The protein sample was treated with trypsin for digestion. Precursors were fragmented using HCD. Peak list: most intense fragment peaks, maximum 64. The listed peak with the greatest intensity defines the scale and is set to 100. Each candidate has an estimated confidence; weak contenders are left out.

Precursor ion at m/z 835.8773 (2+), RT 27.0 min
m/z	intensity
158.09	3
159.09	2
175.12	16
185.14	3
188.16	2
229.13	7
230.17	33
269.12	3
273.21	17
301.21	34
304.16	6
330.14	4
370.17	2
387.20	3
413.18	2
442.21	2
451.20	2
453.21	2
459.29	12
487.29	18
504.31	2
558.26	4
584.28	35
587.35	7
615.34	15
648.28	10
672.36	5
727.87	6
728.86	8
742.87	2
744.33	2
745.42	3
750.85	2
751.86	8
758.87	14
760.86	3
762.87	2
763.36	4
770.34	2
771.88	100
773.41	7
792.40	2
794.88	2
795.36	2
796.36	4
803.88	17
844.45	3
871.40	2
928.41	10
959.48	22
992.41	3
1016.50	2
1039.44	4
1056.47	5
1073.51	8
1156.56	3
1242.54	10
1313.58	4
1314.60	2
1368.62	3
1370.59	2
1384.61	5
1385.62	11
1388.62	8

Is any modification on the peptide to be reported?
Modified: yes (a TMT 6/10/11-plex tag on the N-terminus, oxidation on M10 and oxidation on M11).

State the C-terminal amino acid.
R, arginine.

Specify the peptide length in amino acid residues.
It has 13 residues.

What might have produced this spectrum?
(+229.16)-AWQGTADGGM(+15.99)M(+15.99)ER (prob. 99%)

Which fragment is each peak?
b1 at 301.21, tag ion at 230.17, b7 at 959.48, b2 at 487.29, p-CH4SO(2+) at 803.88, a1 at 273.21, y1 at 175.12, b3 at 615.34, a2 at 459.29, y6-CH4SO at 648.28, b9 at 1073.51, b5 at 773.41, a3 at 587.35, y2 at 304.16, b4 at 672.36, y3-CH4SO at 387.20, b6 at 844.45, y1-NH3 at 158.09, a5 at 745.42, y10-CH4SO at 992.41, b10-CH4SO at 1156.56, y3 at 451.20, b8 at 1016.50, imm. W at 159.09

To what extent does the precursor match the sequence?
theoretical_mz=835.8768; error=+0.5 ppm.

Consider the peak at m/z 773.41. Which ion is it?
m/z 773.41 is due to b5, that is, the first 5 residues (AWQGT), charge 1+.

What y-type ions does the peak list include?
y1, y2 and y3.

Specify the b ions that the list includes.
b1, b2, b3, b4, b5, b6, b7, b8 and b9.